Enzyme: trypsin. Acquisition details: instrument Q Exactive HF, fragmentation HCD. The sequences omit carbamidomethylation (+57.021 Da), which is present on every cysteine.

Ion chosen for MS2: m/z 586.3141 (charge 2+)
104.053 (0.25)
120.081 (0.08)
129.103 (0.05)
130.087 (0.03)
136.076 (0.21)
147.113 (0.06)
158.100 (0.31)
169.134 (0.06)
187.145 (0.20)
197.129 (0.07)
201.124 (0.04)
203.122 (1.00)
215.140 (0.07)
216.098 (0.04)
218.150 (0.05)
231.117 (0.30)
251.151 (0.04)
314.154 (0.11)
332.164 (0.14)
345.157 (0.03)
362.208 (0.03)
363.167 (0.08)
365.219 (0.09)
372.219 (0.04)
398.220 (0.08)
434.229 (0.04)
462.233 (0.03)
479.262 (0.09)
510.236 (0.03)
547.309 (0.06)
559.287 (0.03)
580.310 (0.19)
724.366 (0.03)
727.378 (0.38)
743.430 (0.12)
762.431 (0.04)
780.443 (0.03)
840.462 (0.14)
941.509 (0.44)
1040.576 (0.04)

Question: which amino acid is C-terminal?
That is lysine (K).

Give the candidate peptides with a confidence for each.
{"MVTLFTNFAK": "99%"}

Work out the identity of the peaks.
104.053 imm. M | 120.081 imm. F | 129.103 y1-H2O | 130.087 y1-NH3 | 147.113 y1 | 187.145 int(TL-CO) | 197.129 int(TL-H2O) | 201.124 y2-NH3 | 203.122 a2 | 215.140 int(TL) | 216.098 int(TN) | 218.150 y2 | 231.117 b2 | 314.154 b3-H2O | 332.164 b3 | 345.157 int(FTN-H2O) | 362.208 int(TLF) | 363.167 int(FTN) | 365.219 y3 | 462.233 y4-NH3 | 479.262 y4 | 510.236 int(FTNF) | 580.310 y5 | 727.378 y6 | 840.462 y7 | 941.509 y8 | 1040.576 y9
Another precursor seems to contribute: IHFPLATYAPVISAEK, charge 3, m/z 586.33; its peaks: 251.151 b2 | 398.220 b3 | 434.229 y4 | 547.309 y5 | 743.430 y7 | 780.443 b7